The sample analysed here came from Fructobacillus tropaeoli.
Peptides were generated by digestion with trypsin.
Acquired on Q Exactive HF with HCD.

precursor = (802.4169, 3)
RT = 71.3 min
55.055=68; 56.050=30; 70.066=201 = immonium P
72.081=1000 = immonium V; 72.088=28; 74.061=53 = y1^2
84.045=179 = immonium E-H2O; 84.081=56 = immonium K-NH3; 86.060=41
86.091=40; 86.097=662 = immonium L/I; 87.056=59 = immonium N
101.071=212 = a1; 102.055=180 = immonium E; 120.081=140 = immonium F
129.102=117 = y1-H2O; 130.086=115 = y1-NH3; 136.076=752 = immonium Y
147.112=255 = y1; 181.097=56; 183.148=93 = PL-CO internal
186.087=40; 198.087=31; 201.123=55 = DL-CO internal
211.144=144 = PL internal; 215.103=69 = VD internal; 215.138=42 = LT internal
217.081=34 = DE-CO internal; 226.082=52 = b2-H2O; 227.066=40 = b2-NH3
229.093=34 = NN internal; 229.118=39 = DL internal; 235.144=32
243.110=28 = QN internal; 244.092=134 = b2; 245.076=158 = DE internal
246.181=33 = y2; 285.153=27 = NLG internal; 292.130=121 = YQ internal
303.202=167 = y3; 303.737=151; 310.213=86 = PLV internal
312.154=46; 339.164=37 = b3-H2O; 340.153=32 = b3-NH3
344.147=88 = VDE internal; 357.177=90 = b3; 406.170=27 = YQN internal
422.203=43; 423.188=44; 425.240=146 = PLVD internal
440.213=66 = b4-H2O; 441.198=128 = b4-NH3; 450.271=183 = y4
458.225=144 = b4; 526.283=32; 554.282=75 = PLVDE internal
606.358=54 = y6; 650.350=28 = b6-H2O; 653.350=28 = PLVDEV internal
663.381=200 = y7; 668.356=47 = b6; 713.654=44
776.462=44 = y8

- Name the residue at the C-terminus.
  Lysine [K].

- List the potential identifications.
  QDLTPLVDEVYQNNLGGVFGVK (99%)

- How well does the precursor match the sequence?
  Theoretical m/z = 802.4164, thus error = +0.6 ppm.

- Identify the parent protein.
  Aminopeptidase FrvX (FrvX) (R53137_KAKDMLNK_00449, A0ABM9MQL8), residues 31 to 52; it is shared, with other genes numbering 1.

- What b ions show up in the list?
  b2, b3, b4 and b6.

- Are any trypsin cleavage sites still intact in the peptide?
  None.